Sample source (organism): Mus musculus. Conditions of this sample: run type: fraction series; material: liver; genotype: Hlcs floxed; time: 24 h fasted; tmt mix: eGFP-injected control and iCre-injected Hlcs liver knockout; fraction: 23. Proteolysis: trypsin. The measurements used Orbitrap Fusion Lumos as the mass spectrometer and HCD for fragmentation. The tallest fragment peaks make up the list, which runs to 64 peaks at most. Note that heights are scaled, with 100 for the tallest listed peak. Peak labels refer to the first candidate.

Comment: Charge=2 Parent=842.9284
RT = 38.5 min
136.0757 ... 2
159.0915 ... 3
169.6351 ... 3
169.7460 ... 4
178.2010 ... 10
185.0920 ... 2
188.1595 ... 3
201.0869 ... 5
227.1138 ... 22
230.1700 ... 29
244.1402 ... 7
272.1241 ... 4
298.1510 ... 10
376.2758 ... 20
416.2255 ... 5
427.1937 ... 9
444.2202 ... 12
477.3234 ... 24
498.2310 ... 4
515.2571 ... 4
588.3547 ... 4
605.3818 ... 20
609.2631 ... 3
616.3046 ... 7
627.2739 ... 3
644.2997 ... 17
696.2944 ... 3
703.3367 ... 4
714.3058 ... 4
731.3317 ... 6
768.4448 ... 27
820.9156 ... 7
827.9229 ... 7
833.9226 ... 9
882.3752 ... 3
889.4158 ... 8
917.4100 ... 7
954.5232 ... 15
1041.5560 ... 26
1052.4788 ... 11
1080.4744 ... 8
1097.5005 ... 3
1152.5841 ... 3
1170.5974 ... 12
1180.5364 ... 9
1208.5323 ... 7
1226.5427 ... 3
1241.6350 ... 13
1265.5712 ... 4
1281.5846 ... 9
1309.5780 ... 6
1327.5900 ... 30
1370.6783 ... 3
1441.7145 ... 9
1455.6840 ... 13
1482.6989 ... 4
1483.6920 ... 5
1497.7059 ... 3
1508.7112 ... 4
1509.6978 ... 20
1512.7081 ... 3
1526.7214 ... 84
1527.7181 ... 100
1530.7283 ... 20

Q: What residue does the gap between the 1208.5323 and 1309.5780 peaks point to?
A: The gap is 101.0457, which matches threonine (T), residue mass 101.0477.

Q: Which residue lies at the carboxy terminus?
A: K (lysine).

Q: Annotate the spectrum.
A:
mz,ion
376.2758,y1 +K[TMT6plex]
477.3234,y2 +T
605.3818,y3 +Q
768.4448,y4 +Y
954.5232,y5 +W
1041.5560,y6 +S
1170.5974,y7 +E
1241.6350,y8 +A
1370.6783,y9 +E
1441.7145,y10 +A
244.1402,b2 +SR
444.2202,b4 +AE
515.2571,b5 +A
644.2997,b6 +E
731.3317,b7 +S
917.4100,b8 +W
1080.4744,b9 +Y
1208.5323,b10 +Q
1309.5780,b11 +T
588.3547,y3-NH3
1152.5841,y7-H2O
227.1138,b2-NH3
298.1510,b3-NH3
427.1937,b4-NH3
498.2310,b5-NH3
627.2739,b6-NH3
714.3058,b7-NH3
416.2255,a4
616.3046,a6
703.3367,a7
889.4158,a8
1052.4788,a9
1180.5364,a10
1281.5846,a11
833.9226,parent-H2O++
201.0869,internal-AE
272.1241,internal-AEA
136.0757,imm Y
159.0915,imm W
230.1700,intact tag

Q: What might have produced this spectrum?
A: SRAEAESWYQTK[TMT6plex]
P(correct): 0.99

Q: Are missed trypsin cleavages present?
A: Cleavage was missed after R2, for a total of 1.

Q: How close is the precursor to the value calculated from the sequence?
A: Compared with the calculated m/z (842.9282), the error amounts to +0.2 ppm.

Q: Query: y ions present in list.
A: y1, y2, y3, y4, y5, y6, y7, y8, y9 and y10.